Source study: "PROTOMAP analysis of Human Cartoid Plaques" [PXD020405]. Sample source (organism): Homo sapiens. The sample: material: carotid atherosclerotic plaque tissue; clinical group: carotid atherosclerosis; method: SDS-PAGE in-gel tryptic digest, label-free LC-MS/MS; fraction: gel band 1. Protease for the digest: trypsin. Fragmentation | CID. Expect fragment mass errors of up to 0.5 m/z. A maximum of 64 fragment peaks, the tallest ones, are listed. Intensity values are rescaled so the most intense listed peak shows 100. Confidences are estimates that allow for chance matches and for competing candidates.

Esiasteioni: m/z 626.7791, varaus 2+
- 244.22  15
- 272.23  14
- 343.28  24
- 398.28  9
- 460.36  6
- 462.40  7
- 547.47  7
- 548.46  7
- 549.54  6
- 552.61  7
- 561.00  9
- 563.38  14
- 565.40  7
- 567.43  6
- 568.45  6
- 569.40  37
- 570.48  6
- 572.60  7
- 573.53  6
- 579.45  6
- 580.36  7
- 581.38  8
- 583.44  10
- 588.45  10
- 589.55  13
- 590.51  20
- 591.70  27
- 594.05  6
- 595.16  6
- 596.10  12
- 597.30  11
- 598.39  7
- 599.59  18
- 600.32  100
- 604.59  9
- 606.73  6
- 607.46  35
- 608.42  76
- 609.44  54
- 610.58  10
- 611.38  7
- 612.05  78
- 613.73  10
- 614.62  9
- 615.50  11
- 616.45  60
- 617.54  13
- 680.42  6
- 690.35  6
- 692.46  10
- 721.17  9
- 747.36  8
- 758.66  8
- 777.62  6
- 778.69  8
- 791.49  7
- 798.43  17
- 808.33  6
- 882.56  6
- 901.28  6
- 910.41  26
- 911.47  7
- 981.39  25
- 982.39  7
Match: (fo)-C(cam)LC(cam)VEGYAPR, low, 40% / something else, low, 60%
Precursor neutral mass: 1251.544 Da
Fragment annotation: y2 at 272.23; y3 at 343.28; y5 at 563.38; y6 at 692.46; y7 at 791.49; b5 at 690.35; b6 at 747.36; b7 at 910.41; b8 at 981.39; b7 13C at 911.47; b8 13C at 982.39